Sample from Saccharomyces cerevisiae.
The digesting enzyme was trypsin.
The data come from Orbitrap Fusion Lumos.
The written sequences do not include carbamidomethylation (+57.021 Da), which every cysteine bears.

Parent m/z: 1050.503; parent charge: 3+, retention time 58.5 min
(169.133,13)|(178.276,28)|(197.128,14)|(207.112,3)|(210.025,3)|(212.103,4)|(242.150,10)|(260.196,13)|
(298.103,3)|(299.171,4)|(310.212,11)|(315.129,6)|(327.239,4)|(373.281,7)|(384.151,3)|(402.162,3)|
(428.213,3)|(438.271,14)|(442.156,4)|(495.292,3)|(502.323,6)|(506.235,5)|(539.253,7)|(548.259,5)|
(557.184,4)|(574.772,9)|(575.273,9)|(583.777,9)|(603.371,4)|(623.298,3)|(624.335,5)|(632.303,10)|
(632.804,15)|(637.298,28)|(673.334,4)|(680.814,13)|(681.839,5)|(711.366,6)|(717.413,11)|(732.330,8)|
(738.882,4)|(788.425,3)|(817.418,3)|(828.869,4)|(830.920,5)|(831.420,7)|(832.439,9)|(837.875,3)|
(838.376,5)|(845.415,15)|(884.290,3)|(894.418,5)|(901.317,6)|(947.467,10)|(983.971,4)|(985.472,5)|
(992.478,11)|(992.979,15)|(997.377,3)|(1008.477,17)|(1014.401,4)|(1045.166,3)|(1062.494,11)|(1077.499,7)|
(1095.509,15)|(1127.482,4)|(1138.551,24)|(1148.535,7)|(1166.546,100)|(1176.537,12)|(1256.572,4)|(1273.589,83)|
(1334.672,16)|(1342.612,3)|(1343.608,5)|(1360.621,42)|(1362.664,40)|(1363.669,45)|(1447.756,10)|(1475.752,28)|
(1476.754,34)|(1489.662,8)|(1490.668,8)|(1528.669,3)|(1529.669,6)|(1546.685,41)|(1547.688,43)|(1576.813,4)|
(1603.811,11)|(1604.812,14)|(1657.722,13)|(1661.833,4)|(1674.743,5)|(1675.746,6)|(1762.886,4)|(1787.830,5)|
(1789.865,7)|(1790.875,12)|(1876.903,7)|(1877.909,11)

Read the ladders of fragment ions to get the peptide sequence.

With m/z 1050.503 and charge 3+, the precursor has a neutral mass of 3148.487 Da.

y ions in order from the C-terminus, measured from water plus a proton (19.018):
y2 260.196: +241.178 = a gap consistent with K + L/I
y3 373.281: +113.085 = L/I
y4 502.323: +129.042 = E
y5 603.371: +101.048 = T
y6 717.413: +114.042 = N
y7 832.439: +115.026 = D
y8 947.467: +115.028 = D
y9 1062.494: +115.027 = D
y10 1176.537: +114.043 = N
y11 1273.589: +97.052 = P
y12 1360.621: +87.032 = S
y13 1489.662: +129.041 = E
y14 1546.685: +57.023 = G
y15 1674.743: +128.058 = Q
y16 1787.830: +113.087 = L/I
Step from the final y ion to the whole peptide (MH+): 1361.66 = a stretch that the mass alone does not identify

b series | from N-terminus | start H+ (1.007):
b ion 506.235: +505.228 = a stretch that the mass alone does not identify
b ion 732.330: +226.095 = a gap consistent with E + P
b ion 845.415: +113.085 = L/I
b ion 1008.477: +163.062 = Y
b ion 1095.509: +87.032 = S
b ion 1166.546: +71.037 = A
b ion 1362.664: +196.118 = a gap consistent with P + V
b ion 1475.752: +113.088 = L/I
b ion 1603.811: +128.059 = Q
b ion 1789.865: +186.054 = a gap consistent with A + D, or E + G
b ion 1876.903: +87.038 = S

Reading, N- to C-terminus: [505.228][226.095]LYSA[196.118]LQGESPNDDDNTEL[241.178] (unresolved stretches are given as masses). Any L could be I.

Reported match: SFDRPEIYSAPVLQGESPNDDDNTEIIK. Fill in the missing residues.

The gap of 505.228 is SFDR, calculated 505.228.
The gap of 226.095 is PE, calculated 226.095.
The gap of 196.118 is PV, calculated 196.121.
The gap of 241.178 is IK, calculated 241.179.
Calculated mass 3148.484 Da; observed 3148.487 Da.

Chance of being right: 99%
Fragment matches:
* 260.196 = y2
* 373.281 = y3
* 502.323 = y4
* 603.371 = y5
* 717.413 = y6
* 832.439 = y7
* 947.467 = y8
* 1062.494 = y9
* 1176.537 = y10
* 1273.589 = y11
* 637.298 = y11 2+
* 1360.621 = y12
* 680.814 = y12 2+
* 1489.662 = y13
* 1546.685 = y14
* 1674.743 = y15
* 837.875 = y15 2+
* 1787.830 = y16
* 894.418 = y16 2+
* 992.478 = y18 2+
* 506.235 = b4
* 732.330 = b6
* 845.415 = b7
* 1008.477 = b8
* 1095.509 = b9
* 548.259 = b9 2+
* 1166.546 = b10
* 583.777 = b10 2+
* 632.303 = b11 2+
* 1362.664 = b12
* 681.839 = b12 2+
* 1475.752 = b13
* 1603.811 = b14
* 830.920 = b15 2+
* 1789.865 = b16
* 1876.903 = b17
* 1256.572 = y11-NH3
* 1342.612 = y12-H2O
* 1528.669 = y14-H2O
* 1529.669 = y14-NH3
* 1657.722 = y15-NH3
* 828.869 = y15-H2O 2+
* 983.971 = y18-NH3 2+
* 1077.499 = b9-H2O
* 539.253 = b9-H2O 2+
* 1148.535 = b10-H2O
* 574.772 = b10-H2O 2+
* 623.298 = b11-H2O 2+
* 207.112 = a2
* 817.418 = a7
* 1138.551 = a10
* 1334.672 = a12
* 1447.756 = a13
* 169.133 = int(PV-CO)
* 197.128 = int(PV)
* 212.103 = int(PN)
* 242.150 = int(LQ)
* 299.171 = int(LQG)
* 310.212 = int(PVL)
* 315.129 = int(QGE)
* 402.162 = int(QGES)
* 428.213 = int(LQGE)
* 438.271 = int(PVLQ)
* 442.156 = int(PNDD)
* 495.292 = int(PVLQG)
* 557.184 = int(PNDDD)
* 624.335 = int(PVLQGE)
* 575.273 = b10-H2O 2+ isotope
* 632.804 = b11 2+ isotope
* 831.420 = b15 2+ isotope
* 838.376 = y15 2+ isotope
* 992.979 = y18 2+ isotope
* 1363.669 = b12 isotope
* 1476.754 = b13 isotope
* 1490.668 = y13 isotope
* 1547.688 = y14 isotope
* 1604.812 = b14 isotope
* 1675.746 = y15 isotope
* 1790.875 = b16 isotope
* 1877.909 = b17 isotope